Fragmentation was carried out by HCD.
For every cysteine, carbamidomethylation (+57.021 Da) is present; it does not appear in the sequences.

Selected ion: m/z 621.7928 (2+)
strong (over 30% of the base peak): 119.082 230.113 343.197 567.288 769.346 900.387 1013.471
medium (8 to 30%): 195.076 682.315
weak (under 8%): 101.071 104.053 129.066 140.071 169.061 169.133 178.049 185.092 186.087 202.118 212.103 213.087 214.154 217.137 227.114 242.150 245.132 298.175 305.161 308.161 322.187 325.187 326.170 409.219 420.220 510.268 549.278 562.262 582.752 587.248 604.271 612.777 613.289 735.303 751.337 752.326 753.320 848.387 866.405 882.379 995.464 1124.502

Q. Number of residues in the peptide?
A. Residues: 11.

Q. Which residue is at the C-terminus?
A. Phenylalanine (F).

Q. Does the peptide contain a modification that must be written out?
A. No, none to report.

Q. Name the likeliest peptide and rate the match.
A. TQLMSDGTSRF
Estimated confidence: 99%
Also possible: none close

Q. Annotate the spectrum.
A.
ion	m/z
Q immonium	101.07
M immonium	104.05
a2	202.12
b2-H2O	212.10
b2-NH3	213.09
QL-CO internal	214.15
LM-CO internal	217.14
b2	230.11
QL internal	242.15
LM internal	245.13
y2-NH3	305.16
y2	322.19
b3-H2O	325.19
b3-NH3	326.17
b3	343.20
y3	409.22
y4	510.27
y5-H2O	549.28
y10-H2O(2+)	562.26
y5	567.29
y6	682.32
y7-H2O	751.34
y7-NH3	752.33
y7	769.35
y8-H2O	882.38
y8	900.39
y9-H2O	995.46
y9	1013.47
y10-NH3	1124.50

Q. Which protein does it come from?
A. Alcohol dehydrogenase 6 (ADH6, P28332), residues 121 to 131.

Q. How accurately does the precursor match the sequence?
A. 0.0 ppm, based on a calculated m/z of 621.7928.